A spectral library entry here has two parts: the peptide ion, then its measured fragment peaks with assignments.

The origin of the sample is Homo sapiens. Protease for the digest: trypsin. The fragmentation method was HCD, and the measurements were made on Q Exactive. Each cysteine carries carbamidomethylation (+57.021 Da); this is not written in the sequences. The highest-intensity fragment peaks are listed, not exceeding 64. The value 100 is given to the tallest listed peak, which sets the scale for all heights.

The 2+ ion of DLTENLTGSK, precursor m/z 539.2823
84.05 6 imm. E-H2O
84.08 8 imm. K-NH3
86.10 54 imm. L/I
88.04 5 a(1)
101.07 12
102.06 6 imm. E
110.07 6
120.08 8
129.07 9
129.10 12 y(1)-H2O
130.09 4 y(1)-NH3
136.08 9
141.10 4
145.06 4 internal GS
147.11 14 y(1)
157.14 4
175.12 5
183.11 5
185.09 3
197.13 3
198.09 5
201.13 100 a(2)
203.11 5
213.09 3
216.10 5
228.14 3 internal NL
229.12 25 b(2)
230.12 4
231.10 5
234.15 4 y(2)
237.13 18
258.16 3
265.12 8
275.18 5
284.17 3
291.17 12 y(3)
312.16 6 b(3)-H2O
330.17 4 b(3)
345.15 4
372.22 4
374.24 5
392.22 14 y(4)
416.22 4 y(8)-H2O++
473.31 4
505.30 5 y(5)
521.27 3
521.77 3
530.28 6 precursor-H2O++
547.32 3
572.38 5
619.35 17 y(6)
719.45 5
730.38 5 y(7)-H2O
743.45 8
747.38 4
748.39 22 y(7)
764.39 5
806.46 4
814.46 7
831.42 4 y(8)-H2O
832.41 3 y(8)-NH3
849.44 38 y(8)
863.49 3
966.45 4
Estimated probability: 99%